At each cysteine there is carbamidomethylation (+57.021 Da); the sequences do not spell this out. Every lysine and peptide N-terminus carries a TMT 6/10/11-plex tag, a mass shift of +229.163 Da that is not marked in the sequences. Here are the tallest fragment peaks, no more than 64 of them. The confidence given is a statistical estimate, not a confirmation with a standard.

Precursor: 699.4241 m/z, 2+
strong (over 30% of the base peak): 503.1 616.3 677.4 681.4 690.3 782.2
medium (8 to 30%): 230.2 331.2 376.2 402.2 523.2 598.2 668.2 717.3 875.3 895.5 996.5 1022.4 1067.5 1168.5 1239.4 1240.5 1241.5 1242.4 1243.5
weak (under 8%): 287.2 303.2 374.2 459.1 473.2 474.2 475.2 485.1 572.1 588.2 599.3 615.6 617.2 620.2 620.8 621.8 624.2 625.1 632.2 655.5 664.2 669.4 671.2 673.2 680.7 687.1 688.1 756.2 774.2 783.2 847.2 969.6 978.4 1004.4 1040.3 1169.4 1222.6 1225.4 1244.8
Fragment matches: 690.3: p-H2O++, 782.2: y5, 681.4: y4, 616.3: b4, 503.1: b3, 1067.5: y8, 996.5: y7, 717.3: b5, 895.5: y6, 376.2: y1, 523.2: y2, 402.2: b2, 331.2: b1, 598.2: b4-H2O, 875.3: b7, 1022.4: b8, 624.2: y3, 774.2: b6, 1004.4: b8-H2O, 783.2: y5 isotope, 303.2: a1, 485.1: b3-H2O, 664.2: y4-NH3, 978.4: y7-H2O, 617.2: b4 isotope, 475.2: a3, 374.2: a2, 599.3: b4-H2O isotope, 625.1: y3 isotope
Match: TATITGTFK
Probability: 99%
Not ruled out: n/a
Molecular formula: C58[13C]8H110N12[15N]2O18
Precursor error: +0.3 ppm
Intensity explained: 67%
Bond coverage: 8 of 8
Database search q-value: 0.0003
Protein: Adhesion G protein-coupled receptor B1 (Adgrb1, Q3UHD1)
Location: 1246-1254
Species: Mus musculus
Stretches of unproven order: none

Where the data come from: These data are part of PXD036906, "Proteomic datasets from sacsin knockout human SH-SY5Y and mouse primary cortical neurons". organism=Mus musculus. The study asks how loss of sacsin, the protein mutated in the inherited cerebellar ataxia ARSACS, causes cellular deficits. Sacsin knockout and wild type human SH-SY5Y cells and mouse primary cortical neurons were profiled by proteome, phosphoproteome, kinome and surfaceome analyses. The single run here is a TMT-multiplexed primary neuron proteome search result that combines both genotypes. Proteins were proteolysed with trypsin. Precursors were fragmented using CID. Fragment tolerance: 0.5 m/z.